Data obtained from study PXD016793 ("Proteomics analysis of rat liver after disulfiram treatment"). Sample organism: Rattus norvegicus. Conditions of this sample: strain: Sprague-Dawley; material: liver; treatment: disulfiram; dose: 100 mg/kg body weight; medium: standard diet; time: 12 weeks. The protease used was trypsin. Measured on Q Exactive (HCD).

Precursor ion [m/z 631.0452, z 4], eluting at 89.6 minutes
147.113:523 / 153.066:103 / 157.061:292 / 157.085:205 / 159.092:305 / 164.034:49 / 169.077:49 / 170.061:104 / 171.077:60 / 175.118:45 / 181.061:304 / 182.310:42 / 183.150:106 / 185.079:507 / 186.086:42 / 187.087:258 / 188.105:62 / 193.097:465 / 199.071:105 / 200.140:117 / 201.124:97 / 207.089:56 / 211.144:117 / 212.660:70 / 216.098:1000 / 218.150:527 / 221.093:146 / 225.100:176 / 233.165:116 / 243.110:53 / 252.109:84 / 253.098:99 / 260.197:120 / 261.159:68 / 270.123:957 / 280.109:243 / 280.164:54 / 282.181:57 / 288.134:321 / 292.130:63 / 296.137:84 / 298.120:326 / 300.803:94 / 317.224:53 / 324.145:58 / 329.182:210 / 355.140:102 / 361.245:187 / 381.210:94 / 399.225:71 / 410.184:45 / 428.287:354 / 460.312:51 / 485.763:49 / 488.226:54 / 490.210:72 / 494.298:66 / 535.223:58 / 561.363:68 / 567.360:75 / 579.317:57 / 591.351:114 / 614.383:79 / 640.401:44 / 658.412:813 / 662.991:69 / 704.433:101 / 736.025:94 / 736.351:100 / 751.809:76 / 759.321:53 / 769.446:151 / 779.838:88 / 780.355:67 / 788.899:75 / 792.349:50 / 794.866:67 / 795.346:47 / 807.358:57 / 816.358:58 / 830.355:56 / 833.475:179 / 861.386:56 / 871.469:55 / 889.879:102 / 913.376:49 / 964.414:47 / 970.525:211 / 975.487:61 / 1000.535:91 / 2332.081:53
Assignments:
147.113	y1
159.092	Imm-W
200.140	y2-H2O
201.124	y2-NH3
218.150	y2
282.181	int(PIA)
288.134	a2
292.130	int(GYA)
296.137	int(ASH)
298.120	b2-H2O
355.140	b3-H2O
428.287	y4
591.351	y5
704.433	y6
736.025	y19(3+)
788.899	y13(2+)
833.475	y7
970.525	y8
Proposed sequence: EWGYASHNGPEHWHELYPIAK 90%
Theoretical neutral mass: 2520.1611 Da | Error: -3.7 ppm | Bonds covered: 9 of 20 | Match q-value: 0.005 | Organism: Rattus norvegicus | Stretches of unproven order: E1-W2, G3-N8, G9-W13, P18-I19